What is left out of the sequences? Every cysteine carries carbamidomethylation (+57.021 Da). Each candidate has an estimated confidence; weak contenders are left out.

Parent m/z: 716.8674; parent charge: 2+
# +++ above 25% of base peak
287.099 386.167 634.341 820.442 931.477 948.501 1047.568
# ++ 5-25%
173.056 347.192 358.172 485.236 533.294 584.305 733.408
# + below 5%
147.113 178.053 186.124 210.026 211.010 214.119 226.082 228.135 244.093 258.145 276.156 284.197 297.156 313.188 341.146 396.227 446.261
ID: (carb)-ENVVQSVTSVAEK, 85% or other, 15%
Chemical formula: C59H101N17O24 | Monoisotopic mass: 1431.7205 Da | Share of listed intensity explained: 94% | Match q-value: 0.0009 | Species: Homo sapiens | Neutral mass: 1431.720 Da
Peak annotations: y10 1047.568, y9 948.501, y8 820.442, y9-NH3 931.477, b3 386.167, b2 287.099, y6 634.341, y7 733.408, a3 358.172, b4 485.236, b1 173.056, y5 533.294, y3 347.192, y4 446.261, int(NV-CO) 186.124, int(VQ) 228.135, y2-H2O 258.145, int(NV) 214.119, y1 147.113, int(NVV) 313.188, y2 276.156

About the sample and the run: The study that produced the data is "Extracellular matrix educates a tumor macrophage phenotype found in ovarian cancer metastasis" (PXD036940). This one is from Homo sapiens. The digest was prepared with trypsin. The instrument in this experiment was Q Exactive.